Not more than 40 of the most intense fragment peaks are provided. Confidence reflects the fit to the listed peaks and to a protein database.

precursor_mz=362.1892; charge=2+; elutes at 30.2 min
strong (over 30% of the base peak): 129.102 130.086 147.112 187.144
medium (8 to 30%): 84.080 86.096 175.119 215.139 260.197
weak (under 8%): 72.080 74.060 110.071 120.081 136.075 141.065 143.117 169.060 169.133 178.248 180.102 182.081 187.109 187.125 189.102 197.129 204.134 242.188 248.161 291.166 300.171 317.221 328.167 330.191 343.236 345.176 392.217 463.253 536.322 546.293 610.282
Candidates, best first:
* LM(+15.99)ATSGK (prob. 0.99)
Calculated mass: 722.3633 Da
Measured neutral mass: 722.364 Da
Annotated peaks:
- 147.11: y1
- 204.13: y2
- 291.17: y3
- 392.22: y4
- 463.25: y5
- 610.28: y6
- 129.10: y1-H2O
- 130.09: y1-NH3
- 187.11: y2-NH3
- 197.13: b2-CH4SO
- 330.19: parent-CH4SO(2+)
- 74.06: imm T
- 84.08: imm K-NH3
- 86.10: imm L/I

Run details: For digestion, trypsin was used. Precursors were fragmented using HCD.